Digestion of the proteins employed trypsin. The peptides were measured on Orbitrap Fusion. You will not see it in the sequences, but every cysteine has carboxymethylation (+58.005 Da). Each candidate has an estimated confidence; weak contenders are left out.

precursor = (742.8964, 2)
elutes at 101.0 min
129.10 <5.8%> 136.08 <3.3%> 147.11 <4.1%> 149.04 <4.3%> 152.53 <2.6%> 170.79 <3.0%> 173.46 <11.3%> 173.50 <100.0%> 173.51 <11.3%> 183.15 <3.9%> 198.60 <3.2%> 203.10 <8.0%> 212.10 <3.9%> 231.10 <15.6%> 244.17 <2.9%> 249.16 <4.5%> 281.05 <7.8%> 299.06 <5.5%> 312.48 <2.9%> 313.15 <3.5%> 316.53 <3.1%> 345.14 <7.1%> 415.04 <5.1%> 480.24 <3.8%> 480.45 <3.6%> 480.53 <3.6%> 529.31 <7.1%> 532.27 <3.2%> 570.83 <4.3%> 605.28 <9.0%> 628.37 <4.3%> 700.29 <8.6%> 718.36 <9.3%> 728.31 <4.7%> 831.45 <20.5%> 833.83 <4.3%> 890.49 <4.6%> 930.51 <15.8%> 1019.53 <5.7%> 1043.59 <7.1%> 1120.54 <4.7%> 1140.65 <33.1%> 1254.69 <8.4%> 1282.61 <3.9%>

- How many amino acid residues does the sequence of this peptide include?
  13 residues in total.

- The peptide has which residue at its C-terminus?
  That is lysine (K).

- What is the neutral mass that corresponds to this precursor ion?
  Neutral mass: 1483.778 Da; formula: (m/z − 1.00728) × 2.

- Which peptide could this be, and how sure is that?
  {"TENPLVLIDEVDK": "secure, 99%"}

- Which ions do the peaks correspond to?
  129.10 y1-H2O; 147.11 y1; 203.10 a2; 231.10 b2; 345.14 b3; 570.83 y10++; 605.28 y5; 718.36 y6; 831.45 y7; 930.51 y8; 1043.59 y9; 1140.65 y10; 1254.69 y11

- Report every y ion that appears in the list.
  y1, y5, y6, y7, y8, y9, y10 and y11.

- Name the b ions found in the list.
  b2 and b3.

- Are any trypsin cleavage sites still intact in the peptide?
  No, none.

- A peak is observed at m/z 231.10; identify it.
  For m/z 231.10, the assignment is b2: the first 2 residues (TE), charge 1+.